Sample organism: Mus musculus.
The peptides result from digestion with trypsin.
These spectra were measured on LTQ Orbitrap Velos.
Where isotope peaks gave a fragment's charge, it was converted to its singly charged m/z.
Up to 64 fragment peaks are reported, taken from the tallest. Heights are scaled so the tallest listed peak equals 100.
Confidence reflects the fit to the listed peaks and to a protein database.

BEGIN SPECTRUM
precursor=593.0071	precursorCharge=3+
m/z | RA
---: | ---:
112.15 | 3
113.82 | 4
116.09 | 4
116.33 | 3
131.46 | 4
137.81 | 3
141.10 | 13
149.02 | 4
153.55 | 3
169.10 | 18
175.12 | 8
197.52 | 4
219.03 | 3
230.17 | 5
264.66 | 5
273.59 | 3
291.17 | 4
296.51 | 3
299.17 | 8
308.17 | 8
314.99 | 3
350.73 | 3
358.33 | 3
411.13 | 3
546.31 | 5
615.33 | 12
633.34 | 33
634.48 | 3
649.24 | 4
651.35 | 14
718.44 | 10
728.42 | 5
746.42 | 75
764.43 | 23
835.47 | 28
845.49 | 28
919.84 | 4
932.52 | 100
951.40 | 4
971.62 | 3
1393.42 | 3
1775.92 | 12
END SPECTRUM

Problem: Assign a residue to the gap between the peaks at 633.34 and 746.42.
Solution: The two peaks differ by 113.08; this matches leucine or isoleucine (L/I), residue mass 113.08.

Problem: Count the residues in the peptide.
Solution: It contains 14 residues.

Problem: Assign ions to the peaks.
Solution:
- 141.10: internal-PA-CO
- 169.10: internal-PA
- 175.12: y1
- 230.17: whole tag
- 546.31: b3
- 615.33: b4-H2O
- 633.34: b4
- 651.35: y5
- 718.44: a5
- 728.42: b5-H2O
- 746.42: b5
- 764.43: y6
- 835.47: y7
- 845.49: b6
- 932.52: y8

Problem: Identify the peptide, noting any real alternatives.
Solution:
* [TMT6plex]-TQSSLVPALTEFVR | 99%

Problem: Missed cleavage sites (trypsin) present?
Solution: No.

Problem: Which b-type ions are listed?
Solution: b3, b4, b5 and b6.